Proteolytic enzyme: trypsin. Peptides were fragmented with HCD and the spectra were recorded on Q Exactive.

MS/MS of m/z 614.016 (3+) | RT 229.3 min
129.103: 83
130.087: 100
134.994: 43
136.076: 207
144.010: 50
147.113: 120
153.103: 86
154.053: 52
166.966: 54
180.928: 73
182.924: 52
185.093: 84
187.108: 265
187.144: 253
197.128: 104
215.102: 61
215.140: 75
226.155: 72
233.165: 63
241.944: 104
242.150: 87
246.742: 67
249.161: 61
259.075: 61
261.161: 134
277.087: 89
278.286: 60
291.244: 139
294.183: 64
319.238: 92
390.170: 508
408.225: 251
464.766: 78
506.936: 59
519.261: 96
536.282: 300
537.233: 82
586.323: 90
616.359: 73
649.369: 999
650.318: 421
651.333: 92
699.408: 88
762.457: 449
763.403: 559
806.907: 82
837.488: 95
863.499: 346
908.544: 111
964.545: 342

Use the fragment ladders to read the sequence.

The precursor's neutral mass is 1839.026 Da, given m/z 614.016 and charge 3+.

We read the y series from the C-terminus, starting from water plus a proton (19.018):
y1 147.113: +128.095 = K
y2 294.183: +147.070 = F
y3 408.225: +114.042 = N
y4 536.282: +128.057 = Q
y5 649.369: +113.087 = L/I
y6 762.457: +113.088 = L/I
y7 863.499: +101.042 = T
y8 964.545: +101.046 = T
What remains between the final y ion and the whole peptide (MH+)? 875.49 = an open gap

Here is the b series, read from the N-terminus and starting from a proton (1.007):
b2 277.087: +276.080 = a gap that could be E + M(+15.99)
b3 390.170: +113.083 = L/I
b4 537.233: +147.063 = F
b5 650.318: +113.085 = L/I
b6 763.403: +113.085 = L/I

From b 763.403, y 964.545 and the neutral mass: 113.09 = L/I

Partial sequence: [276.080 Da]LFLLLTTLLQNFK. Mass does not tell L from I, so L stands for either.

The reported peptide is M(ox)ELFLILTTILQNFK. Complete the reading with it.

- M(ox)E: calculated 276.078, observed 276.080
Peptide mass: 1839.022 Da (calculated).

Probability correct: 99%
Peak labels:
y1	147.11
y2	294.18
y3	408.23
y4	536.28
y5	649.37
y6	762.46
y7	863.50
y8	964.55
b2	277.09
b3	390.17
b4	537.23
b5	650.32
b6	763.40
y1-18	129.10
y1-17	130.09
y4-17	519.26
b2-18	259.08
b5-64	586.32
b6-64	699.41
int(LT-28)	187.14
int(LT-18)	197.13
int(LT)	215.14
int(LF-28)	233.17
int(LQ)	242.15
int(LF)	261.16